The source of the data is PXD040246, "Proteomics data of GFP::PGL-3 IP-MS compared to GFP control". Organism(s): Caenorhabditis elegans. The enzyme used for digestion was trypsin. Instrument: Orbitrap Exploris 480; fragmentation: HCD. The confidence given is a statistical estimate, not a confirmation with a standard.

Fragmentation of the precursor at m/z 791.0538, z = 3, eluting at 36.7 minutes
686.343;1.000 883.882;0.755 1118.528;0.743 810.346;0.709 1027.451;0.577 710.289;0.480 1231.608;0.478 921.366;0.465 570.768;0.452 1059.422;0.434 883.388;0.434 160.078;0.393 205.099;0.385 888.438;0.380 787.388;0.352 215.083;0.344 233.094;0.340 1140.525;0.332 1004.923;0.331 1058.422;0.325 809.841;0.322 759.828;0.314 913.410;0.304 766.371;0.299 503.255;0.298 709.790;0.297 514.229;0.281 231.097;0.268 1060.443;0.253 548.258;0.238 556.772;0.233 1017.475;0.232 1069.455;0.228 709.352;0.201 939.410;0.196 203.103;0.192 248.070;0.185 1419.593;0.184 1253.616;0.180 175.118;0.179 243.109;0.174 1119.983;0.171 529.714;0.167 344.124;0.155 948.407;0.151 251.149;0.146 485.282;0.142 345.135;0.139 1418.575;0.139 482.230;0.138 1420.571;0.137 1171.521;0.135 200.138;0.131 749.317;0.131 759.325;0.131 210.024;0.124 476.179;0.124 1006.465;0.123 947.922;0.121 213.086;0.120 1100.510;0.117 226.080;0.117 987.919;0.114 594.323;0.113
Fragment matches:
y2-H2O: 200.138
b2: 251.149
b9²⁺: 514.229
b10²⁺: 570.768
b5: 594.323
y6: 686.343
b6: 709.352
b7: 766.371
y7: 787.388
y8: 888.438
b8: 913.410
b17-NH3²⁺: 947.922
y9: 1017.475
b9: 1027.451
y10-H2O: 1100.510
y10: 1118.528
b10: 1140.525
y11: 1231.608
b11: 1253.616
Best match: HLETLDGM[Oxidation]NIITETTPENQAK [0.99]
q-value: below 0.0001